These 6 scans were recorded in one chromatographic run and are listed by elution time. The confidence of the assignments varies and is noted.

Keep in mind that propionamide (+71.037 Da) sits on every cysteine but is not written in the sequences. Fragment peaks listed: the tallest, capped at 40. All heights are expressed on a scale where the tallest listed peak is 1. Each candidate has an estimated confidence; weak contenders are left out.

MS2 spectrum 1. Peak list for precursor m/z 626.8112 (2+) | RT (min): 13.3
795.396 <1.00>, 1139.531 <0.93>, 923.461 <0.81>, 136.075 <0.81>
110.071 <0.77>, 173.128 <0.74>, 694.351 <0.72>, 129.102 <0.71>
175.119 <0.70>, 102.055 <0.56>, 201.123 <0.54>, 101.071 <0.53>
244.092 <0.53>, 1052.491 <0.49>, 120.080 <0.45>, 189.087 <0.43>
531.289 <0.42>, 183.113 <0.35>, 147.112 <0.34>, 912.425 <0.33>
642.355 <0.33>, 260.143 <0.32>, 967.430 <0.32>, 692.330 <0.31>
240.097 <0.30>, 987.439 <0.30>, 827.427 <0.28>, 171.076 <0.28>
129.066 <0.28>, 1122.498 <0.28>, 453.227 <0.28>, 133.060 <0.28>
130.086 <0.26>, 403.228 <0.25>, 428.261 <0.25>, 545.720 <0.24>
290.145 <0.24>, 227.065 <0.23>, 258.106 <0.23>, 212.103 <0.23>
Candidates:
1) ISEQTYQLS(+27.99)R: 90%
Mass error: -1.3 ppm
Explained intensity: 58%
Taxon: Homo sapiens
Order not shown by the fragments: none
Peak labels:
795.396 <1.00> y6, 1139.531 <0.93> y9, 923.461 <0.81> y7, 136.075 <0.81> imm. Y
110.071 <0.77> unknown, 173.128 <0.74> a2, 694.351 <0.72> y5, 129.102 <0.71> unknown
175.119 <0.70> y1, 102.055 <0.56> imm. E, 201.123 <0.54> b2, 101.071 <0.53> imm. Q
244.092 <0.53> unknown, 1052.491 <0.49> y8, 120.080 <0.45> unknown, 189.087 <0.43> unknown
531.289 <0.42> y4, 183.113 <0.35> b2-H2O, 147.112 <0.34> unknown, 912.425 <0.33> unknown
642.355 <0.33> unknown, 260.143 <0.32> unknown, 967.430 <0.32> unknown, 692.330 <0.31> unknown
240.097 <0.30> int(EQ-H2O), 987.439 <0.30> unknown, 827.427 <0.28> unknown, 171.076 <0.28> unknown
129.066 <0.28> unknown, 1122.498 <0.28> y9-NH3, 453.227 <0.28> y7-H2O++, 133.060 <0.28> unknown
130.086 <0.26> unknown, 403.228 <0.25> y3, 428.261 <0.25> unknown, 545.720 <0.24> unknown
290.145 <0.24> y2, 227.065 <0.23> unknown, 258.106 <0.23> int(EQ), 212.103 <0.23> unknown

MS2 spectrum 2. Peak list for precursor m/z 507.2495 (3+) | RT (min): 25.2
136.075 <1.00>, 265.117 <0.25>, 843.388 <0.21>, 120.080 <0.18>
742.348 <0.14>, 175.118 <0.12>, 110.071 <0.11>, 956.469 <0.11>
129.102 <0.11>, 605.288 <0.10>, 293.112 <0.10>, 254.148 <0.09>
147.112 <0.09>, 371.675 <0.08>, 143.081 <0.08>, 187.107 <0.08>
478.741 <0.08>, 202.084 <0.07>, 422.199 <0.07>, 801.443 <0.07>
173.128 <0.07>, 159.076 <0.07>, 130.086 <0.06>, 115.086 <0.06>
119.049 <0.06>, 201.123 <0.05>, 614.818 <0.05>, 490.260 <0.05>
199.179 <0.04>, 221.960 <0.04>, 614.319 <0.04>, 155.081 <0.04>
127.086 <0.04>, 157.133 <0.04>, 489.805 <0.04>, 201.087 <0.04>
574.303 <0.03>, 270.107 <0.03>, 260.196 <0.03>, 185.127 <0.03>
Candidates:
1) YEASILTHDS(+27.99)SIR: 45%
2) YEASILTHDSS(+27.99)IR: 45%
Same sequence; the site is what is uncertain.
Taxon: Homo sapiens
Peak labels (best match):
136.075 <1.00> imm. Y, 265.117 <0.25> a2, 843.388 <0.21> y7, 120.080 <0.18> unknown
742.348 <0.14> y6, 175.118 <0.12> y1, 110.071 <0.11> imm. H, 956.469 <0.11> y8
129.102 <0.11> unknown, 605.288 <0.10> y5, 293.112 <0.10> b2, 254.148 <0.09> unknown
147.112 <0.09> unknown, 371.675 <0.08> y6++, 143.081 <0.08> unknown, 187.107 <0.08> unknown
478.741 <0.08> y8++, 202.084 <0.07> unknown, 422.199 <0.07> y7++, 801.443 <0.07> unknown
173.128 <0.07> int(SI-CO), 159.076 <0.07> int(AS), 130.086 <0.06> unknown, 115.086 <0.06> unknown
119.049 <0.06> unknown, 201.123 <0.05> int(SI), 614.818 <0.05> y11++ M+1, 490.260 <0.05> y4
199.179 <0.04> unknown, 221.960 <0.04> unknown, 614.319 <0.04> y11++, 155.081 <0.04> unknown
127.086 <0.04> unknown, 157.133 <0.04> unknown, 489.805 <0.04> unknown, 201.087 <0.04> int(EA)
574.303 <0.03> unknown, 270.107 <0.03> unknown, 260.196 <0.03> unknown, 185.127 <0.03> unknown

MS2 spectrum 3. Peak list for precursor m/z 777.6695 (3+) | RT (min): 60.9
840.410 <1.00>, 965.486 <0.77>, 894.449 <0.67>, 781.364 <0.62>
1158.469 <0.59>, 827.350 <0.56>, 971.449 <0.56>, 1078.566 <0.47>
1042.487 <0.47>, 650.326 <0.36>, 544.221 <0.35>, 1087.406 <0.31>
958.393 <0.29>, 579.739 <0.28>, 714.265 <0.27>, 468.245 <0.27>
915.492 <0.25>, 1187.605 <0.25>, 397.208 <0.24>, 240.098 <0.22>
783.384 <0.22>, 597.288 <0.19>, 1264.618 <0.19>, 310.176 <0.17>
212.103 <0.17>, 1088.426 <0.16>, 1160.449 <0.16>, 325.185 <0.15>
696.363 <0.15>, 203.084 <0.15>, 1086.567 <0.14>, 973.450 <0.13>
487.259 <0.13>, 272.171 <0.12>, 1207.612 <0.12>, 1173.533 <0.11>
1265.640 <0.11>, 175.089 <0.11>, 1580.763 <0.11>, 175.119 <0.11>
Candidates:
1) AS(+27.99)SHSTDLMEAMAMGSVEASYK: 25%
2) ASS(+27.99)HSTDLMEAMAMGSVEASYK: 25%
3) ASSHS(+27.99)TDLMEAMAMGSVEASYK: 25%
4) ASSHST(+27.99)DLMEAMAMGSVEASYK: 10%
Same sequence; the site is what is uncertain.
Taxon: Homo sapiens
Peak labels (best match):
840.410 <1.00> y8, 965.486 <0.77> unknown, 894.449 <0.67> unknown, 781.364 <0.62> unknown
1158.469 <0.59> b11, 827.350 <0.56> b8, 971.449 <0.56> y9, 1078.566 <0.47> unknown
1042.487 <0.47> y10, 650.326 <0.36> unknown, 544.221 <0.35> b10++, 1087.406 <0.31> unknown
958.393 <0.29> b9, 579.739 <0.28> b11++, 714.265 <0.27> b7, 468.245 <0.27> y4
915.492 <0.25> unknown, 1187.605 <0.25> unknown, 397.208 <0.24> y3, 240.098 <0.22> unknown
783.384 <0.22> y7, 597.288 <0.19> y5, 1264.618 <0.19> unknown, 310.176 <0.17> y2
212.103 <0.17> unknown, 1088.426 <0.16> unknown, 1160.449 <0.16> unknown, 325.185 <0.15> unknown
696.363 <0.15> unknown, 203.084 <0.15> int(AM), 1086.567 <0.14> unknown, 973.450 <0.13> unknown
487.259 <0.13> unknown, 272.171 <0.12> unknown, 1207.612 <0.12> unknown, 1173.533 <0.11> y11
1265.640 <0.11> unknown, 175.089 <0.11> int(AM-CO), 1580.763 <0.11> unknown, 175.119 <0.11> unknown

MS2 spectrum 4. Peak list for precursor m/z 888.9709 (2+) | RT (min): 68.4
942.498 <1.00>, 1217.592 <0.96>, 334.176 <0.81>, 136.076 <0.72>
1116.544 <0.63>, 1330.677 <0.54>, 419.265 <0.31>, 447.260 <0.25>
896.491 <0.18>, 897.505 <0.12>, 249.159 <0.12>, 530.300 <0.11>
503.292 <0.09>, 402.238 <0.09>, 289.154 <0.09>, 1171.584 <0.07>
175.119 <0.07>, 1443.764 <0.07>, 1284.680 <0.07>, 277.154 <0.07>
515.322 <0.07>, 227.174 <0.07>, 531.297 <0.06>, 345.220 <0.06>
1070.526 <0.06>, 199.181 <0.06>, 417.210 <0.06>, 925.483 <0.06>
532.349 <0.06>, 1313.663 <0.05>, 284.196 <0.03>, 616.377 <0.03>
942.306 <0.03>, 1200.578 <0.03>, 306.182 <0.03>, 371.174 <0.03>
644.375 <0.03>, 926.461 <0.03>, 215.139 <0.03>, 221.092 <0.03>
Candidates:
1) LGYILTCPS(+27.99)NLGTGLR: 75%
2) LGYILTCPSNLGT(+27.99)GLR: 10%
Same sequence; the site is what is uncertain.
Peak labels (best match):
942.498 <1.00> y9, 1217.592 <0.96> y11, 334.176 <0.81> b3, 136.076 <0.72> imm. Y
1116.544 <0.63> y10, 1330.677 <0.54> y12, 419.265 <0.31> a4, 447.260 <0.25> b4
896.491 <0.18> unknown, 897.505 <0.12> unknown, 249.159 <0.12> int(YI-CO), 530.300 <0.11> unknown
503.292 <0.09> y5, 402.238 <0.09> unknown, 289.154 <0.09> unknown, 1171.584 <0.07> unknown
175.119 <0.07> y1, 1443.764 <0.07> y13, 1284.680 <0.07> unknown, 277.154 <0.07> int(YI)
515.322 <0.07> unknown, 227.174 <0.07> int(IL), 531.297 <0.06> unknown, 345.220 <0.06> y3
1070.526 <0.06> unknown, 199.181 <0.06> int(IL-CO), 417.210 <0.06> unknown, 925.483 <0.06> unknown
532.349 <0.06> unknown, 1313.663 <0.05> b12-H2O, 284.196 <0.03> unknown, 616.377 <0.03> y6
942.306 <0.03> unknown, 1200.578 <0.03> unknown, 306.182 <0.03> a3, 371.174 <0.03> unknown
644.375 <0.03> unknown, 926.461 <0.03> unknown, 215.139 <0.03> int(LT), 221.092 <0.03> int(GY)

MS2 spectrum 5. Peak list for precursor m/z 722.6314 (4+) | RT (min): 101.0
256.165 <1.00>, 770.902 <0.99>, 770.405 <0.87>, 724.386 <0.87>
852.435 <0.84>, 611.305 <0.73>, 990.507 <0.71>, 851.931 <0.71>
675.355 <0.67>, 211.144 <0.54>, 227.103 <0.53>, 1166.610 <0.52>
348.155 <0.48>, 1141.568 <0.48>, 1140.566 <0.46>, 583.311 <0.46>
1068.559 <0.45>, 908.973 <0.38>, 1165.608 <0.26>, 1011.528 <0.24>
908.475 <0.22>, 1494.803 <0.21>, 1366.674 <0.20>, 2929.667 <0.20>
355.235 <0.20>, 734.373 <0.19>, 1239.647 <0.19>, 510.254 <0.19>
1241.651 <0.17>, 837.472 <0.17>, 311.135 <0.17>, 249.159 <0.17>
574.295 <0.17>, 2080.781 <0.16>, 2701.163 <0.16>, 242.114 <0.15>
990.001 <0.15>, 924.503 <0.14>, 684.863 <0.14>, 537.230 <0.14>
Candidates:
1) AALVGGTTM(+15.99)IIDHVVPEPGSSLLTSFEK via the M+2 peak: 85%
Explained intensity: 37%
Taxon: Homo sapiens
Order not shown by the fragments: A1-L3, G5-V15, P16-E17, S25-K28
Peak labels:
256.165 <1.00> b3, 770.902 <0.99> unknown, 770.405 <0.87> unknown, 724.386 <0.87> y6
852.435 <0.84> unknown, 611.305 <0.73> y5, 990.507 <0.71> unknown, 851.931 <0.71> unknown
675.355 <0.67> unknown, 211.144 <0.54> unknown, 227.103 <0.53> unknown, 1166.610 <0.52> y11 M+1
348.155 <0.48> unknown, 1141.568 <0.48> unknown, 1140.566 <0.46> unknown, 583.311 <0.46> y11++
1068.559 <0.45> y10, 908.973 <0.38> unknown, 1165.608 <0.26> y11, 1011.528 <0.24> y9
908.475 <0.22> unknown, 1494.803 <0.21> b15, 1366.674 <0.20> unknown, 2929.667 <0.20> unknown
355.235 <0.20> b4, 734.373 <0.19> unknown, 1239.647 <0.19> unknown, 510.254 <0.19> y4
1241.651 <0.17> unknown, 837.472 <0.17> y7, 311.135 <0.17> unknown, 249.159 <0.17> unknown
574.295 <0.17> y11-H2O++, 2080.781 <0.16> unknown, 2701.163 <0.16> unknown, 242.114 <0.15> int(PGS)
990.001 <0.15> unknown, 924.503 <0.14> y8, 684.863 <0.14> unknown, 537.230 <0.14> unknown

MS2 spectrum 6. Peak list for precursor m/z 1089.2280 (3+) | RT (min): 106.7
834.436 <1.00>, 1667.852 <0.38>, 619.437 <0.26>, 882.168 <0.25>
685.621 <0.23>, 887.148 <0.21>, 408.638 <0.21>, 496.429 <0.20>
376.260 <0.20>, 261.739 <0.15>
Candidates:
1) ERASFITPVP(+15.99)GGVGPMTVAMLMQSTVESAKR via the M+2 peak: 35%
2) ERASFITPVPGGVGPMTVAMLM(+15.99)QSTVESAKR via the M+2 peak: 5%
3) ERASFITPVPGGVGPMTVAM(+15.99)LMQSTVESAKR via the M+2 peak: 5%
4) ERASFITPVPGGVGPM(+15.99)TVAMLMQSTVESAKR via the M+2 peak: 5%
Same sequence; the site is what is uncertain.
Peak labels (best match): no ion series assigned

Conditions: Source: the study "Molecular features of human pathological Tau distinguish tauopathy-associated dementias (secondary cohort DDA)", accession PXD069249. The sample was sourced from Homo sapiens. Pathological Tau was isolated from post-mortem brain tissue of people with different tauopathies to find disease-specific molecular features. This subset compares progressive supranuclear palsy, corticobasal degeneration and Pick's disease in one brain region (Brodmann area 39). Experimental condition: material: brain tissue, Brodmann area 39; extract: sarkosyl-insoluble fraction; clinical group: progressive supranuclear palsy. The digest was prepared with trypsin. Precursors were fragmented using HCD; instrument: Q Exactive HF.